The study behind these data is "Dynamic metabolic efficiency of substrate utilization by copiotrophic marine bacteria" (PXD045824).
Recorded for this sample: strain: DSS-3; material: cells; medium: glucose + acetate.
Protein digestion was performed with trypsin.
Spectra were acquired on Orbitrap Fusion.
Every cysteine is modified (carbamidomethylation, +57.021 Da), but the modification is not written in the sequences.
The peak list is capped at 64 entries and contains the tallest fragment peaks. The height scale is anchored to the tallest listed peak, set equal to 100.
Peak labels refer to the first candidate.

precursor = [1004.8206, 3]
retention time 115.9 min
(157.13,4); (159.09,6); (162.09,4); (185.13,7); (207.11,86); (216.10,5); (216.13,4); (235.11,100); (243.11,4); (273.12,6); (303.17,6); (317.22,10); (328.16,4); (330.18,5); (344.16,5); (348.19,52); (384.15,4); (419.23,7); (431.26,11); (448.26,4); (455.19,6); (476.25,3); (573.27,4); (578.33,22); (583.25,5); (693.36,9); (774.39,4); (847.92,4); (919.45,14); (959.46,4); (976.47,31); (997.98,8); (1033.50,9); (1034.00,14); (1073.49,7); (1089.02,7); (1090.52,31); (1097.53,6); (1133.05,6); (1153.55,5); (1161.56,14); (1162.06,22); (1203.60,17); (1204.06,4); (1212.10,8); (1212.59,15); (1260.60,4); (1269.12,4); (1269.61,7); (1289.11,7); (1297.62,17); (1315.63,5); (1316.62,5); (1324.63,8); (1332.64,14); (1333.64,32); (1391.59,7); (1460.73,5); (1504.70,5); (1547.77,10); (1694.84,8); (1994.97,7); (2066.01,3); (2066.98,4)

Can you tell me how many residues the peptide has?
It has 29 residues.

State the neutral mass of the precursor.
3011.440 Da, calculated as (m/z − 1.00728) × 3.

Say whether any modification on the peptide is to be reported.
No modifications to list.

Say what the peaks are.
317.22 y3
431.26 y4
216.13 y4²⁺
578.33 y5
693.36 y6
919.45 y8
976.47 y9
1090.52 y10
1203.60 y11
1332.64 y12
1460.73 y13
1547.77 y14
774.39 y14²⁺
1694.84 y15
847.92 y15²⁺
1994.97 y18
997.98 y18²⁺
2066.01 y19
1033.50 y19²⁺
1097.53 y20²⁺
1133.05 y21²⁺
1161.56 y22²⁺
1212.10 y23²⁺
1269.12 y24²⁺
1297.62 y25²⁺
235.11 b2
348.19 b3
419.23 b4
476.25 b5
959.46 y9-NH3
1073.49 y10-NH3
1089.02 y20-NH3²⁺
1260.60 y24-NH3²⁺
1289.11 y25-NH3²⁺
1324.63 y26-NH3²⁺
330.18 b3-H2O
573.27 b6-NH3
207.11 a2
448.26 a5
157.13 internal LA-CO
185.13 internal LA
216.10 internal NT
243.11 internal AGN
273.12 internal GNT
328.16 internal GAQA
344.16 internal AGNT
159.09 W immonium
1034.00 y19²⁺+i
1162.06 y22²⁺+i
1269.61 y24²⁺+i

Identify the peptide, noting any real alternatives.
SFLAGNTGAQAGGWFSKEINGPEDFNGLK 99%

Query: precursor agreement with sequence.
The error is -0.5 ppm relative to the theoretical m/z of 1004.8211.